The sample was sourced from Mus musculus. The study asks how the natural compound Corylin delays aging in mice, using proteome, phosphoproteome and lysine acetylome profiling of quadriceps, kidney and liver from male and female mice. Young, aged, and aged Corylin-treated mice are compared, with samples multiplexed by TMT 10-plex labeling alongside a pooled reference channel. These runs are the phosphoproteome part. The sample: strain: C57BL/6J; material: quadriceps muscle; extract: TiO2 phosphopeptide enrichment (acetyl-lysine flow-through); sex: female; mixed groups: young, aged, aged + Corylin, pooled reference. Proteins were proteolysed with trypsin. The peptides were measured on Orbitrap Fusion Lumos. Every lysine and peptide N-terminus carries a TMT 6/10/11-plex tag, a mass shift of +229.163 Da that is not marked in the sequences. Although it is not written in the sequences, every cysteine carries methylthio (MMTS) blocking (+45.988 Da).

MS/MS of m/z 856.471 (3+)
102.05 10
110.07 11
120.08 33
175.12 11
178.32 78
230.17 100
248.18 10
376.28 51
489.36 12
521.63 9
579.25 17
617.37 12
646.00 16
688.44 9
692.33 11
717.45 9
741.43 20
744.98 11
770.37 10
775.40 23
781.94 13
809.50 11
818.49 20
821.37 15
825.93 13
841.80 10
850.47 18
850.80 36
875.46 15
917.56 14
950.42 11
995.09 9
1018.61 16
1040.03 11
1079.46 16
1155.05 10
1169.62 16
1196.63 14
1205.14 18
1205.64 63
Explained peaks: y(1) +K 376.28, y(2) +L 489.36, y(4) +NN 717.45, y(5) +T 818.49, y(6) +V 917.56, y(7) +T 1018.61, y(8)++ +K 688.44, y(9)++ +L 744.98, y(10)++ +E 809.50, y(13)++ +LEE 995.09, b(3) +CAE 579.25, b(4) +L 692.33, b(5) +E 821.37, b(6) +E 950.42, b(7) +E 1079.46, b(9)++ +LK 775.40, b(10)++ +T 825.93, b(11)++ +V 875.46, b(14)++ +TNN 1040.03, prec-H2O+++ 850.47, prec-NH3+++ 850.80, imm E 102.05, whole tag 230.17
Peptide: CAELEEELKTVTNNLK
Probability correct: 0.99
Other possibilities: none close
Mods: only the fixed ones | Calculated mass: 2566.3955 Da | Intensity explained: 56% | Bond coverage: 12 of 15 | Protein match: Tropomyosin alpha-1 chain (Tpm1, P58771) | Position in protein: 190-205 | Protein's organism: Mus musculus